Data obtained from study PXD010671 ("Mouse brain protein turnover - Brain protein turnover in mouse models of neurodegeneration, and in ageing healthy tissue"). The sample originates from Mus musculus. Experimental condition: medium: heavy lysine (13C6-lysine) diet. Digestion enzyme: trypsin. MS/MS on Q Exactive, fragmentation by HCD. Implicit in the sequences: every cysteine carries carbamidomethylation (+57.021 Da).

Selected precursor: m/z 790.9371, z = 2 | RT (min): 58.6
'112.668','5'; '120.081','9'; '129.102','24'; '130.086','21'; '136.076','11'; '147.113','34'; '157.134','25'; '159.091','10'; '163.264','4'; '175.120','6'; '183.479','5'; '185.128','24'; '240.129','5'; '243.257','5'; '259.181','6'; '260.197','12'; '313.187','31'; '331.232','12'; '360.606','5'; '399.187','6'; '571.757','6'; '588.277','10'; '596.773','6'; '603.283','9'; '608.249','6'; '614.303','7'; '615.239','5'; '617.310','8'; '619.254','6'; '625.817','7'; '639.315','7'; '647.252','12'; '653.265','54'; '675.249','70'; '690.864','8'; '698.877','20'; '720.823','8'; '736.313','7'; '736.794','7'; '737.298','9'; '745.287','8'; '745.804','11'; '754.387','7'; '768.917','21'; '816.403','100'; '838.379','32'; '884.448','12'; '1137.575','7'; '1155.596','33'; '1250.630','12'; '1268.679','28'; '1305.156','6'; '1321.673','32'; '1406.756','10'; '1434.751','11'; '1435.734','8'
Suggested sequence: ALQLGTLFSPAEALK with a sodium ion in place of a proton (+21.982 Da); the site is not settled
Reliability: high
Source protein: Enoyl-CoA delta isomerase 1, mitochondrial (Eci1, P42125) | Position in protein: 192-206 | Taxon: Mus musculus
Ions assigned:
imm(F)	120.081
y1-H2O	129.102
y1-NH3	130.086
y1	147.113
a2	157.134
b2	185.128
y2	260.197
b3	313.187
y3	331.232
y13²⁺	698.877
y8	884.448
y11-H2O	1137.575
y11	1155.596
b12	1250.630
y12	1268.679
b13	1321.673
a14	1406.756
b14	1434.751